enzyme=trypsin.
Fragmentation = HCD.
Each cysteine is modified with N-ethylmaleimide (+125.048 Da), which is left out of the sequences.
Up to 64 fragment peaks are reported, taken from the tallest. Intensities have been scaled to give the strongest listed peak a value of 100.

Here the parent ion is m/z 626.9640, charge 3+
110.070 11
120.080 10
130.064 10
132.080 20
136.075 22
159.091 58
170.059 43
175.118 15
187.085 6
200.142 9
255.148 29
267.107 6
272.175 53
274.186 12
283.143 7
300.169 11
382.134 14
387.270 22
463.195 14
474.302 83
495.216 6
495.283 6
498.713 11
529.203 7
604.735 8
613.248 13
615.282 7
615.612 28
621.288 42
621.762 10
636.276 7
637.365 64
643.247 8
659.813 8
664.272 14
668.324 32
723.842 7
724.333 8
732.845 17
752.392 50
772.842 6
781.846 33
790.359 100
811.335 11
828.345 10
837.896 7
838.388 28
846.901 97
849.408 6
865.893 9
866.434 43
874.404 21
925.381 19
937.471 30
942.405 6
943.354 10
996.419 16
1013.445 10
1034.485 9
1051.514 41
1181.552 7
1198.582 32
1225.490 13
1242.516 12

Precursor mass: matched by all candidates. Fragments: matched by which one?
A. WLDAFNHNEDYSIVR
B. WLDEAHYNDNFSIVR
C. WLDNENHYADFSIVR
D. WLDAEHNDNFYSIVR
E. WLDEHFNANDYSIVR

Answer: E
Compare the matched b and y ions: 12 for A, 10 for B, 8 for C, 12 for D and 19 for E.

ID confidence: firm
Explained peaks: 110.07 (imm. H); 120.08 (imm. F); 136.08 (imm. Y); 159.09 (imm. W); 175.12 (y1); 267.11 (internal EH); 272.18 (a2); 274.19 (y2); 300.17 (b2); 382.13 (internal DEH); 387.27 (y3); 463.20 (b7-NH3^2); 474.30 (y4); 495.22 (internal LDEH); 498.71 (b8-NH3^2); 529.20 (internal DEHF); 613.25 (b10-NH3^2); 621.29 (precursor-NH3^3); 621.76 (b10^2); 637.37 (y5); 659.81 (y11-NH3^2); 668.32 (y11^2); 723.84 (y12-H2O^2); 724.33 (y12-NH3^2); 732.85 (y12^2); 752.39 (y6); 781.85 (y13-NH3^2); 790.36 (y13^2); 837.90 (y14-H2O^2); 838.39 (y14-NH3^2); 846.90 (y14^2); 849.41 (y7-NH3); 866.43 (y7); 925.38 (b7-NH3); 937.47 (y8); 942.41 (b7); 996.42 (b8-NH3); 1013.45 (b8); 1034.49 (y9-NH3); 1051.51 (y9); 1181.55 (y10-NH3); 1198.58 (y10); 1225.49 (b10-NH3); 1242.52 (b10)